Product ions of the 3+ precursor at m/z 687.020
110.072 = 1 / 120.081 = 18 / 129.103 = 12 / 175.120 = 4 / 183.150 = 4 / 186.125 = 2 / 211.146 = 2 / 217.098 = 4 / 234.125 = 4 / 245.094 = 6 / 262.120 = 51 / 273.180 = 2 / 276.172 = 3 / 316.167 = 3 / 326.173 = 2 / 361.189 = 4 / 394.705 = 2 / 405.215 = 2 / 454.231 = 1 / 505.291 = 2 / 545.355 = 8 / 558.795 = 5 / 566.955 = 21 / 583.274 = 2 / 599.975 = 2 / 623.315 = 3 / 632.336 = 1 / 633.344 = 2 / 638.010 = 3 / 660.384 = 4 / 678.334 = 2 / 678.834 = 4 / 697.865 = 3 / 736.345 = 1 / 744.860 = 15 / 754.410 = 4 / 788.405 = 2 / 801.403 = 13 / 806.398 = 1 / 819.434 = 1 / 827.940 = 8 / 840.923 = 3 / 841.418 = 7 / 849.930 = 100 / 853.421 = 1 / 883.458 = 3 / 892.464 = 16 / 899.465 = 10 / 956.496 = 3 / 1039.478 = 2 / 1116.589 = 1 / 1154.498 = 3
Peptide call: FNVPLDQEGNVADDTRIR (90%)
Modifications: none | Elemental formula: C87H139N27O31 | Calculated monoisotopic mass: 2058.0130 Da | Backbone bonds with an ion: 9 of 17 | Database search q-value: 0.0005 | Protein: Phosphoglycerate kinase (pgk, A0A1M6C497) | Precursor neutral mass: 2058.038 Da | Residues the ladder does not order: F1-N2, D6-Q7, G9-D13, T15-I17
Fragment matches: 120.081 imm F, 175.120 y1, 183.150 PL-CO internal, 211.146 PL internal, 234.125 a2, 245.094 b2-NH3, 262.120 b2, 273.180 y4++, 326.173 PLD internal, 361.189 b3, 454.231 PLDQ internal, 545.355 y4, 558.795 y10++, 566.955 y15+++, 583.274 PLDQE internal, 599.975 y16+++, 623.315 y11++, 660.384 y5, 678.834 y12-NH3++, 736.345 y13-NH3++, 744.860 y13++, 801.403 y14++, 840.923 y15-H2O++, 841.418 y15-NH3++, 849.930 y15++, 899.465 y16++, 1116.589 y10

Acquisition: The sample was sourced from Desulfofundulus sp. TPOSR. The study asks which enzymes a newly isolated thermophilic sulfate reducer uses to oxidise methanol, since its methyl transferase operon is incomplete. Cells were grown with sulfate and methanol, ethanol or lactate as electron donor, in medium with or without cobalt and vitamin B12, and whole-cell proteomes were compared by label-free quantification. Sample details: strain: TPOSR (DSM 110707); genome: GCF_011393055.1; material: cells; treatment: methanol (20 mM) as electron donor; time: mid-exponential phase. Enzyme used for proteolysis: trypsin. Data were collected with HCD fragmentation on Orbitrap Exploris 480.